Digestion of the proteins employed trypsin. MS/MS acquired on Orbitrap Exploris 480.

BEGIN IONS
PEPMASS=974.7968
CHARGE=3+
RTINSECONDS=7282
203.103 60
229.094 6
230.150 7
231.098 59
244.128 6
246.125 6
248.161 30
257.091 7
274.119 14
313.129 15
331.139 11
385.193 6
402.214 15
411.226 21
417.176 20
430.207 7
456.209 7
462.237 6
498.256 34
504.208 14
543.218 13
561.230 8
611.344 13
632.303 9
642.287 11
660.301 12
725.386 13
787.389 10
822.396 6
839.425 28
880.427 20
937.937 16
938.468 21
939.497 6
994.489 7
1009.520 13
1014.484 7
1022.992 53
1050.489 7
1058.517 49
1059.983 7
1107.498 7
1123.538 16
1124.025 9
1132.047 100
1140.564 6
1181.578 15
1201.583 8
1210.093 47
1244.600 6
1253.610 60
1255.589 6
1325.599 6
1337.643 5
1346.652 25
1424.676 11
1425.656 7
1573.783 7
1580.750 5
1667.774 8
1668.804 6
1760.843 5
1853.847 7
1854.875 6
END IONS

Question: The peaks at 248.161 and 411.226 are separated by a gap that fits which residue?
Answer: The interval measures 163.065 and matches tyrosine (Y), residue mass 163.063.

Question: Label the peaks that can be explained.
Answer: y2 = 248.161, y3 = 411.226, y4 = 498.256, y5 = 611.344, y6 = 725.386, y7 = 839.425, y9 = 1009.520, y10 = 1140.564, y13 = 1573.783, y13²⁺ = 787.389, y15²⁺ = 880.427, y16²⁺ = 937.937, y17²⁺ = 994.489, y18²⁺ = 1022.992, y19²⁺ = 1058.517, y20²⁺ = 1132.047, y21²⁺ = 1181.578, y22²⁺ = 1210.093, y23²⁺ = 1253.610, y24²⁺ = 1346.652, b2 = 231.098, b3 = 417.176, b4 = 504.208, b5 = 561.230, b6 = 660.301, y2-H2O = 230.150, y7-NH3 = 822.396, y10-NH3 = 1123.538, y18-NH3²⁺ = 1014.484, y22-NH3²⁺ = 1201.583, y23-H2O²⁺ = 1244.600, y24-H2O²⁺ = 1337.643, b5-H2O = 543.218, b6-H2O = 642.287, a2 = 203.103, a6 = 632.303, internal NN = 229.094, internal SGV = 244.128, internal WS-CO = 246.125, internal WS = 274.119, internal WSG-H2O = 313.129, internal WSG = 331.139, internal WSGV = 430.207

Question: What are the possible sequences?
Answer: TEWSGVFAGLDADRYNMAVNNLSYTK [confident, 99%]

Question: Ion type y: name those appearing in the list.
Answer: y2, y3, y4, y5, y6, y7, y9, y10, y13, y15, y16, y17, y18, y19, y20, y21, y22, y23 and y24.

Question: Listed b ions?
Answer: b2, b3, b4, b5 and b6.

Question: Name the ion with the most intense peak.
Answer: That's y20²⁺ at m/z 1132.047, in other words the last 20 residues (FAGLDADRYNMAVNNLSYTK), charge 2+.

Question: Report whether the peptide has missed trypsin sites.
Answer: Yes; the enzyme missed 1, after R14.